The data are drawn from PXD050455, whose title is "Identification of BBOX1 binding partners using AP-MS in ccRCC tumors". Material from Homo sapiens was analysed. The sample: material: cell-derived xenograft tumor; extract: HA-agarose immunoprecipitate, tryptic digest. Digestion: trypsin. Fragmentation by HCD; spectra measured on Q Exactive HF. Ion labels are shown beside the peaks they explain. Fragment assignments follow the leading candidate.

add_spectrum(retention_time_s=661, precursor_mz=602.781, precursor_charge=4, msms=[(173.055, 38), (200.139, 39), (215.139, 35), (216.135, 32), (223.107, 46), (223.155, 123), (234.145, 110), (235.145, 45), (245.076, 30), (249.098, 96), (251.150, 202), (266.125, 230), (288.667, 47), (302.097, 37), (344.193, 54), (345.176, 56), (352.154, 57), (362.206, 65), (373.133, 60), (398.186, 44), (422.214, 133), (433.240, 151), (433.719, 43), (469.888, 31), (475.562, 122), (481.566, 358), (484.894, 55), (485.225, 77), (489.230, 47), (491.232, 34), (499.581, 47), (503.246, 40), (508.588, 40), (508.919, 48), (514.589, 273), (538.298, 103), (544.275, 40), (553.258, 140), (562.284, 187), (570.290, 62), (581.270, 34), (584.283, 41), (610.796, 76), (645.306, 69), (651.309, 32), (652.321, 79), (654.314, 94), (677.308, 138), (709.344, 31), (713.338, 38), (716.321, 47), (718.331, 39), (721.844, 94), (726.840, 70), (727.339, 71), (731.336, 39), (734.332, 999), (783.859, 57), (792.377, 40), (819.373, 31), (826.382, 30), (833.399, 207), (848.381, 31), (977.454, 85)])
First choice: no reliable match
Measured neutral mass: 2407.095 Da